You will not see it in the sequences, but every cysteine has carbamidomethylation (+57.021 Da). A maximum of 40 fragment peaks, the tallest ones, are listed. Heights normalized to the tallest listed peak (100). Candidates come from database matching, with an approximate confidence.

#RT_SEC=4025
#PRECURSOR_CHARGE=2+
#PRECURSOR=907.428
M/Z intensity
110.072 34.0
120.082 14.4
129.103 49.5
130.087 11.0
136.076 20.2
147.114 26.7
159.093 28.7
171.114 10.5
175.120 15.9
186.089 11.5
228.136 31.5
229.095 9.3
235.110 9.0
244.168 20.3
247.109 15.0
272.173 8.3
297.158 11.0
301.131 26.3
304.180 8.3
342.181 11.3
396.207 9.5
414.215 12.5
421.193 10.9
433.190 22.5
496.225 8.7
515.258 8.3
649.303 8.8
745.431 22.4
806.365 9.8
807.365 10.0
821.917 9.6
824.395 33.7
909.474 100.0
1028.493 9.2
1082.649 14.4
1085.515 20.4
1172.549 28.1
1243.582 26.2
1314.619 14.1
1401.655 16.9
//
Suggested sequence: INNASAASGGFPSSSFSGR
Reliability: firm, 99%
Monoisotopic mass: 1812.8391 Da; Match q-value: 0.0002; Stretches of unproven order: I1-N2, G10-F11, P12-G18
Fragment assignments: 824.40 -> y8; 228.14 -> b2; 1172.55 -> y12; 1243.58 -> y13; 1085.52 -> y11; 1401.66 -> y15; 175.12 -> y1; 120.08 -> immonium F; 1314.62 -> y14; 342.18 -> b3; 807.37 -> y8-NH3; 1028.49 -> y10; 649.30 -> y14-NH3^2

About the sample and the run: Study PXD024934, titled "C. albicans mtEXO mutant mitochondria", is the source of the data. Sample from Candida albicans. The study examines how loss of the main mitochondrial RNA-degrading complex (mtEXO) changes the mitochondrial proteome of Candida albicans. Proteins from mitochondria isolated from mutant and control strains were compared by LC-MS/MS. Sample conditions: material: isolated mitochondria; extract: FASP trypsin digest. Proteolysis was carried out with trypsin. Instrument used: LTQ Orbitrap Elite. Fragmentation used: HCD.